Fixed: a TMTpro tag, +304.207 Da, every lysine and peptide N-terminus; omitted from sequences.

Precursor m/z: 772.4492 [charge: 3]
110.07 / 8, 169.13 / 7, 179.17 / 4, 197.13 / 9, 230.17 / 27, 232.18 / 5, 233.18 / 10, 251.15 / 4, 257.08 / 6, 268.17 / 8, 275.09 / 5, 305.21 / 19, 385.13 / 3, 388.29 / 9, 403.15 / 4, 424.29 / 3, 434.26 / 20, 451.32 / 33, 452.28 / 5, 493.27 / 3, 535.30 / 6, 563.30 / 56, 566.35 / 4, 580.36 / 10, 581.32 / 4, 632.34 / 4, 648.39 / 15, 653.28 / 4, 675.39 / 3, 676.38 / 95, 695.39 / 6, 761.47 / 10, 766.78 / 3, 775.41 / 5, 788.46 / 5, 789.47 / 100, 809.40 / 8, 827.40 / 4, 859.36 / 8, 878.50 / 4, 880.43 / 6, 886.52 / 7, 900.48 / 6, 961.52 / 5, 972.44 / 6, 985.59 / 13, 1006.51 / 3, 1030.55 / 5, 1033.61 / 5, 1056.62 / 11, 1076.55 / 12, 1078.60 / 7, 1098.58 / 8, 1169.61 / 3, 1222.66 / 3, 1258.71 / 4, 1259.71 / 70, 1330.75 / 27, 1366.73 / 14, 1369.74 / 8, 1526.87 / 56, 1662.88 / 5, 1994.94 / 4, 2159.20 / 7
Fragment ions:
- 305.21: intact tag
- 434.26: b1
- 451.32: y1
- 535.30: a2
- 563.30: b2
- 580.36: y2
- 648.39: a3
- 676.38: b3
- 695.39: y3
- 761.47: a4
- 766.78: precursor-NH3^3+
- 789.47: b4
- 1526.87: y8
Proposed peptide: EEILAQAKEN(+0.98)EK - 98%
Chemical formula: C83[13C]21H174N18[15N]6O33; Intensity explained: 51%; Bond coverage: 7 of 11; Measured neutral mass: 2314.326 Da; Residues whose order the peaks leave open: A5-E9

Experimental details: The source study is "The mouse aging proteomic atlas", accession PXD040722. Origin (species): Mus musculus. Digested with trypsin. Instrument of acquisition: Orbitrap Fusion Lumos.